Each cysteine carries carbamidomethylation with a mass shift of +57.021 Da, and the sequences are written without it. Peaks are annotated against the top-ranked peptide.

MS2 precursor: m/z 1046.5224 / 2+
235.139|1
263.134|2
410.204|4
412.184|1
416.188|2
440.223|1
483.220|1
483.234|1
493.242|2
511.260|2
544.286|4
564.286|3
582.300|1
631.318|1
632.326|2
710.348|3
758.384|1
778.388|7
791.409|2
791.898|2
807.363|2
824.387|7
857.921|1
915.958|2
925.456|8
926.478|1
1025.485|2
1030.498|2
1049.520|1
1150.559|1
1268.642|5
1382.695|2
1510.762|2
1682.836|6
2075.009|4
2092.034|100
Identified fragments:
263.13 → b2
410.20 → b3
412.18 → YFT internal
483.22 → YFTA internal
493.24 → b4-H2O
511.26 → b4
544.29 → y4
564.29 → b5-H2O
582.30 → b5
631.32 → y5
710.35 → b6
778.39 → y6
791.41 → y13 2+
807.36 → b7-NH3
824.39 → b7
925.46 → y7
1150.56 → b10-NH3
1268.64 → y10
1382.70 → y11
1510.76 → y12
1682.84 → y14
2092.03 → parent
Candidate peptides:
#1 VYFTAQNPFVFFSPYHK (confidence 99%)
Theoretical neutral mass: 2091.0254 Da; Precursor error: +2.3 ppm; Explained intensity: 87%; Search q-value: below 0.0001; From protein: TonB-linked outer membrane protein, SusC/RagA family (SAMN05444388_11739, A0A1M5VFT2); Location: 968-984; Taxon: Flavobacterium johnsoniae; Measured neutral mass: 2091.030 Da

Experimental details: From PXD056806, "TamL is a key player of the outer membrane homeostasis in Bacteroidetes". Sample organism: Flavobacterium johnsoniae. Experimental condition: medium: CYE medium. The protease here was trypsin. Mass spectrometer used: timsTOF Pro.